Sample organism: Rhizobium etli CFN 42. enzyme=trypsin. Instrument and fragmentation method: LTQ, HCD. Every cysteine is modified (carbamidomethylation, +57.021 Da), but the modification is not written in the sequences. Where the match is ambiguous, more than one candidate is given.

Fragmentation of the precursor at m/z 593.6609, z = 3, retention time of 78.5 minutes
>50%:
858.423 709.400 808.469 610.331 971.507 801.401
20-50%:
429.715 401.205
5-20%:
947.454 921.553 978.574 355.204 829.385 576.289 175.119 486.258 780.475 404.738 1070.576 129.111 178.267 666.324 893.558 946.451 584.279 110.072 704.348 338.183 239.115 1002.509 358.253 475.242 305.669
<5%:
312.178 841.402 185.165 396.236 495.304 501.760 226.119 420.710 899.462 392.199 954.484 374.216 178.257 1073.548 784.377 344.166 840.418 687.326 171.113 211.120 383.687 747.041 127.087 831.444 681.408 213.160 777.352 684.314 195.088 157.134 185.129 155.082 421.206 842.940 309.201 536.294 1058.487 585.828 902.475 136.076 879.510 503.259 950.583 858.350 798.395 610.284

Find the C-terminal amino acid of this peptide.
It is arginine (R).

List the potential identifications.
RAPAVDVVIGPQTYHR
Match probability: 0.99

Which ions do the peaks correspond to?
* 858.423 = y(7)
* 709.400 = b(7)
* 808.469 = b(8)
* 610.331 = b(6)
* 971.507 = y(8)
* 801.401 = y(6)
* 429.715 = y(7)(2+)
* 401.205 = y(6)(2+)
* 921.553 = b(9)
* 978.574 = b(10)
* 355.204 = b(7)(2+)
* 576.289 = y(4)
* 175.119 = y(1)
* 486.258 = y(8)(2+)
* 780.475 = a(8)
* 404.738 = b(8)(2+)
* 1070.576 = y(9)
* 893.558 = a(9)
* 110.072 = immonium H
* 704.348 = y(5)
* 475.242 = y(3)
* 305.669 = b(6)(2+)
* 312.178 = y(2)
* 841.402 = y(7)-NH3
* 185.165 = VI-CO internal
* 396.236 = b(4)
* 495.304 = b(5)
* 226.119 = PQ internal
* 420.710 = y(7)-H2O(2+)
* 392.199 = y(6)-H2O(2+)
* 954.484 = y(8)-NH3
* 784.377 = y(6)-NH3
* 344.166 = y(5)-NH3(2+)
* 840.418 = y(7)-H2O
* 687.326 = y(5)-NH3
* 171.113 = AV internal
* 211.120 = b(2)-NH3
* 127.087 = GP-CO internal
* 681.408 = a(7)
* 213.160 = VI internal
* 155.082 = GP internal
* 421.206 = y(7)-NH3(2+)
* 136.076 = immonium Y
* 950.583 = a(10)

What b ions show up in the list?
b4, b5, b6, b7, b8, b9 and b10.

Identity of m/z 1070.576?
m/z 1070.576 corresponds to y(9), i.e. the last 9 residues (VIGPQTYHR), charge 1+.

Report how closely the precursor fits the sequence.
With a calculated m/z of 593.6602, the error comes to +1.2 ppm.

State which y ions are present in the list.
y1, y2, y3, y4, y5, y6, y7, y8 and y9.